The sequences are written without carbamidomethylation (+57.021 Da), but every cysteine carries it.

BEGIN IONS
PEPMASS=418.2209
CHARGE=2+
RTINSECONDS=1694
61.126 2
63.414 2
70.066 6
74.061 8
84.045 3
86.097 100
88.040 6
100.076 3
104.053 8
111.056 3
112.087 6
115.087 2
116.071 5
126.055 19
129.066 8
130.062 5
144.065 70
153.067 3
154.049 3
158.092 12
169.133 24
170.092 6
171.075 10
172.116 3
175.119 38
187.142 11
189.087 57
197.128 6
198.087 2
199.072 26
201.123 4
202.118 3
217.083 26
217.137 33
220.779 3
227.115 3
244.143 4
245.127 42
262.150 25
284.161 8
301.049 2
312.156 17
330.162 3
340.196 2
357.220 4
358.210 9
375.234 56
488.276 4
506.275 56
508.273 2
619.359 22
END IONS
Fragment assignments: 175.119 y1 +R, 262.150 y2 +S, 375.234 y3 +I, 506.275 y4 +M, 619.359 y5 +L, 217.083 b2 +DT, 330.162 b3 +L, 158.092 y1-NH3, 244.143 y2-H2O, 245.127 y2-NH3, 357.220 y3-H2O, 358.210 y3-NH3, 199.072 b2-H2O, 312.156 b3-H2O, 88.040 a1, 189.087 a2, 201.123 IS internal, 74.061 imm T, 86.097 imm L/I, 104.053 imm M, 112.087 imm R-NH3
Interpretation: DTLMISR
Match probability: 98%
Chemical formula: C34H62N10O12S; Calculated monoisotopic mass: 834.4269 Da; Explained intensity: 67%; Bonds covered: 5 of 6; Measured neutral mass: 834.427 Da

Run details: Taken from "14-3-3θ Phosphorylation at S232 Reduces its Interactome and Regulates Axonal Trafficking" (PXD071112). Sample organism: Mus musculus. Sample details: material: cerebral cortex; genotype: Cre control; sex: female; time: 3 months of age; extract: anti-14-3-3θ immunoprecipitation. Enzyme used for proteolysis: trypsin. Instrument: LTQ Orbitrap Velos; fragmentation: HCD.